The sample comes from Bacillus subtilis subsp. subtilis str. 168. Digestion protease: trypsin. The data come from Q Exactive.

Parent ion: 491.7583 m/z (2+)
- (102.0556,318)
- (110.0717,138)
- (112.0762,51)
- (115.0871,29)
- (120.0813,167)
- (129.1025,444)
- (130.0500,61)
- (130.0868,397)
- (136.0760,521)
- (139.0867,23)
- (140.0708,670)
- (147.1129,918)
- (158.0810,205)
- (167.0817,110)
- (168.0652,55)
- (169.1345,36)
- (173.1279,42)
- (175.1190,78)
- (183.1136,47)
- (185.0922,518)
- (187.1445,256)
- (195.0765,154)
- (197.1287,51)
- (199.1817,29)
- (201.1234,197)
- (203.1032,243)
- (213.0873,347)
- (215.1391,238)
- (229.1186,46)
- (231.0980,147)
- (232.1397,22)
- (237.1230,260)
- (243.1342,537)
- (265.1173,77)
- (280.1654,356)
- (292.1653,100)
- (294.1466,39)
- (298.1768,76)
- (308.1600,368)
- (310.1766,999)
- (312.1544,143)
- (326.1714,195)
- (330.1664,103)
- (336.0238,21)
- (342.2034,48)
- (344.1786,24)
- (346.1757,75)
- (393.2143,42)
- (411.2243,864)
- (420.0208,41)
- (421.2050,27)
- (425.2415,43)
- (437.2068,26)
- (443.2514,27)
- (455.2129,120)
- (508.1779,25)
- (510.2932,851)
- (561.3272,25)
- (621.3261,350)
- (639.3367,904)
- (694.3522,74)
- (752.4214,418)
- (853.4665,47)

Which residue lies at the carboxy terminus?
K = lysine.

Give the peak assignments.
y1+ = 147.1129 | y2+ = 310.1766 | y3+ = 411.2243 | y4+ = 510.2932 | y5+ = 639.3367 | y6+ = 752.4214 | y7+ = 853.4665 | b2+ = 231.0980 | b3+ = 344.1786 | y1-H2O+ = 129.1025 | y1-NH3+ = 130.0868 | y2-H2O+ = 292.1653 | y3-H2O+ = 393.2143 | y5-H2O+ = 621.3261 | b2-H2O+ = 213.0873 | b3-H2O+ = 326.1714 | b4-H2O+ = 455.2129 | a1+ = 102.0556 | a2+ = 203.1032 | int(VT-CO) = 173.1279 | int(VT-H2O) = 183.1136 | int(TL-CO) = 187.1445 | int(TL-H2O) = 197.1287 | int(VT) = 201.1234 | int(TL) = 215.1391 | int(EV) = 229.1186 | int(TY-CO) = 237.1230 | int(LE) = 243.1342 | int(TY) = 265.1173 | int(EVT-H2O) = 312.1544 | int(EVT) = 330.1664 | int(LEV) = 342.2034 | int(TLEV) = 443.2514 | imm. Y = 136.0760

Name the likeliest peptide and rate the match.
  ETLEVTYK	99%

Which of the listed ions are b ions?
b2 and b3.

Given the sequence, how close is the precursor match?
With a calculated m/z of 491.7582, the error comes to +0.2 ppm.

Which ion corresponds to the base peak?
The peak at m/z 310.1766 is the ion y2+, which here means the last 2 residues (YK), charge 1+.

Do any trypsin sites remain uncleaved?
Missed cleavages: none.